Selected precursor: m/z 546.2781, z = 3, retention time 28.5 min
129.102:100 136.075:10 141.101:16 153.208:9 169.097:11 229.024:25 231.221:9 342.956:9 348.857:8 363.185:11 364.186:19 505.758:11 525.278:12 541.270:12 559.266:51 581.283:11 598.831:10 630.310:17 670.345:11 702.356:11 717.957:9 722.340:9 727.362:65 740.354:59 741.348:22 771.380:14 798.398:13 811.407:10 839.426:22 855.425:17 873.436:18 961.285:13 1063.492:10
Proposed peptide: KAEAGPEGVAPAPEGEK, 90%
Elemental formula: C70H113N19O26
Theoretical neutral mass: 1635.8104 Da
Error: +1.3 ppm
Intensity explained: 60%
Bonds covered: 5 of 16
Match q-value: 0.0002
Source protein: Hypoxia up-regulated protein 1 (HYOU1, Q9Y4L1)
Observed mass: 1635.812 Da
Order not shown by the fragments: K1-G8, P13-K17
Peak identities: 559.27 (y5), 630.31 (y6), 727.36 (y7), 364.19 (y7 2+), 798.40 (y8), 740.35 (b8), 839.43 (b9), 129.10 (y1-H2O), 541.27 (y5-H2O), 722.34 (b8-H2O), 141.10 (int AP-CO), 169.10 (int AP)

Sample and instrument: Sample from Homo sapiens. Sample details: material: frontal cortex; clinical group: Alzheimer's disease. Proteolysis was carried out with Lys-N. Acquisition: HCD on Orbitrap Eclipse.